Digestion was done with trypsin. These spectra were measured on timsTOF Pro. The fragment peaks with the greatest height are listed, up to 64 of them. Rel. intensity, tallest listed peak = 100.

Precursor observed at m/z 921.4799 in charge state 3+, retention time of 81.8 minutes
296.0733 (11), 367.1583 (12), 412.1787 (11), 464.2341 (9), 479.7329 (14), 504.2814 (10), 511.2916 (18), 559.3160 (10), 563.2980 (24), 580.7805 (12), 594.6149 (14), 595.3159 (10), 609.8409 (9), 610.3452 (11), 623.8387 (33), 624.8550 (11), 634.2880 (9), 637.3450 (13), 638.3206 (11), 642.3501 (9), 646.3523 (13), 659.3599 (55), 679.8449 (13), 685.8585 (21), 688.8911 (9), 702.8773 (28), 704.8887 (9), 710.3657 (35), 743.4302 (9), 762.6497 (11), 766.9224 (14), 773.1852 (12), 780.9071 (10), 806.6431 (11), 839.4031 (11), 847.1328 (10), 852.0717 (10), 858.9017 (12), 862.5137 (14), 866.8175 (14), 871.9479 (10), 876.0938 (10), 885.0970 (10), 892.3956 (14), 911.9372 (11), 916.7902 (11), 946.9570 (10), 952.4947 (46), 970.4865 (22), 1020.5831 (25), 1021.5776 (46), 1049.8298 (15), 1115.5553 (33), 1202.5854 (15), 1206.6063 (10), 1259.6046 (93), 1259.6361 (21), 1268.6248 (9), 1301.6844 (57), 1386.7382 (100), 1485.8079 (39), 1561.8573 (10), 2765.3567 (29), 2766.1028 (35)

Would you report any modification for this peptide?
No, nothing to report.

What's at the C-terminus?
Lysine, symbol K.

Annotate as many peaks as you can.
ion	m/z
y4	464.2341
y5	563.2980
y6	710.3657
y8	952.4947
y9	1115.5553
y10	1202.5854
y11	1259.6046
y12++	679.8449
y23++	1268.6248
b9	1020.5831
b10++	559.3160
b11++	623.8387
b12++	659.3599
b13++	702.8773
b15++	780.9071
b18++	970.4865
y23-H2O++	1259.6361
b13-H2O	1386.7382
b14-H2O	1485.8079
internal NPEA	412.1787

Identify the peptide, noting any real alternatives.
ILQLSHTLNPEASVGSYELFVETSK (confidence 99%)

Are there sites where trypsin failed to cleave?
None present.